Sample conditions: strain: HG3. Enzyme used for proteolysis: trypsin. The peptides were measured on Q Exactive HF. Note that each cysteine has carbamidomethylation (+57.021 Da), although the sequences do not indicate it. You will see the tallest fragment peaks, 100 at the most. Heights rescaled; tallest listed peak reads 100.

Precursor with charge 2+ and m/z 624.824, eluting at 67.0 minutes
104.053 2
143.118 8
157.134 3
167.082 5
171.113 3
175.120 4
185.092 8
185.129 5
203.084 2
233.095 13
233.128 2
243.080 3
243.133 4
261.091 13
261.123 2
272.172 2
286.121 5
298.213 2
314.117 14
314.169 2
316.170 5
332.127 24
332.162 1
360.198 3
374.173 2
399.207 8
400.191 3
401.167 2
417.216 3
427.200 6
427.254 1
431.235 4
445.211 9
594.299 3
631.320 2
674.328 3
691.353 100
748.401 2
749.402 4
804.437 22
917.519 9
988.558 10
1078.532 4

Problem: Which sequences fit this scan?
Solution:
1) EMALLPYAGAGR, very strong, 99%

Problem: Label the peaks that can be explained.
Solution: {"y1": 175.120, "y4": 360.198, "y5": 431.235, "y6": 594.299, "y7": 691.353, "y8": 804.437, "y9": 917.519, "y10": 988.558, "b2": 261.091, "b3": 332.127, "b4": 445.211, "y7-NH3": 674.328, "b2-H2O": 243.080, "b3-H2O": 314.117, "b4-H2O": 427.200, "a2": 233.095, "a4": 417.216, "int AL-CO": 157.134, "int AL": 185.129, "int MA": 203.084, "int PY-CO": 233.128, "int PY": 261.123, "int ALL": 298.213, "int MAL": 316.170, "int PYA": 332.162, "immonium M": 104.053}

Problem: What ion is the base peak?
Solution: m/z 691.353 represents y7, namely the last 7 residues (PYAGAGR), charge 1+.

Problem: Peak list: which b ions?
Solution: b2, b3 and b4.